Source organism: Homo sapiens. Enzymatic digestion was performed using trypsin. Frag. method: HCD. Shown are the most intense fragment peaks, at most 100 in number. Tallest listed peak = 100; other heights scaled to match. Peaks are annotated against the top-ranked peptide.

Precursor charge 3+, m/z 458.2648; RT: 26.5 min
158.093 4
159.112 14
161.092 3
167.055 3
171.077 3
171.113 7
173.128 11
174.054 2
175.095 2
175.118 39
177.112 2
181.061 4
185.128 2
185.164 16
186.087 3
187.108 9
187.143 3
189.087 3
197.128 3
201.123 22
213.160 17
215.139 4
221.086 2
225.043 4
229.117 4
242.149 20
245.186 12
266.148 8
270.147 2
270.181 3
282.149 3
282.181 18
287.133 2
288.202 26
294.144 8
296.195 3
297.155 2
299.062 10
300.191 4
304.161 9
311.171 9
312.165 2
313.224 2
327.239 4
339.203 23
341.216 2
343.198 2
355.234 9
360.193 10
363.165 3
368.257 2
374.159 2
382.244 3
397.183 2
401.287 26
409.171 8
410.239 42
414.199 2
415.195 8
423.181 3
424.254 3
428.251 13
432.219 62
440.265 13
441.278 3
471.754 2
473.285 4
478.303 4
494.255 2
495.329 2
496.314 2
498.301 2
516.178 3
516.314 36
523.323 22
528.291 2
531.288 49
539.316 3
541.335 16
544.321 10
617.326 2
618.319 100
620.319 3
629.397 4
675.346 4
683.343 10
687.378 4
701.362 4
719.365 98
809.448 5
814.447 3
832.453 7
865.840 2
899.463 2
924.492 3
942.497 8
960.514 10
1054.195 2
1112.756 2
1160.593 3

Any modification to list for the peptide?
Yes. On the peptide: deamidation on Q12.

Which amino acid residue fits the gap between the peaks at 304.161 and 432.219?
The spacing comes out at 128.058. That corresponds to glutamine (Q), residue mass 128.059.

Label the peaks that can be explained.
175.118	y1 +R
304.161	y2 +Q(deam)
432.219	y3 +Q
531.288	y4 +V
266.148	y4^2
618.319	y5 +S
719.365	y6 +T
832.453	y7 +I
960.514	y9 +GA
201.123	b2 +LS
300.191	b3 +V
541.335	b6 +LGA
158.093	y1-17
287.133	y2-17
415.195	y3-17
701.362	y6-18
814.447	y7-18
942.497	y9-18
471.754	y9-18^2
528.291	y10-18^2
282.181	b3-18
523.323	b6-18
173.128	a2
159.112	internal-SV-28
161.092	internal-TS-28
171.077	internal-TS-18
171.113	internal-LG
185.128	internal-AI
185.164	internal-VL-28
187.108	internal-SV
187.143	internal-IT-28
189.087	internal-TS
197.128	internal-IT-18
213.160	internal-VL
215.139	internal-IT
242.149	internal-LGA
270.181	internal-VLG
341.216	internal-VLGA
343.198	internal-GAIT
355.234	internal-LGAI

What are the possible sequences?
LSVLGAITSVQQ(deam)R
Certainty: 99%
Could also be: n/a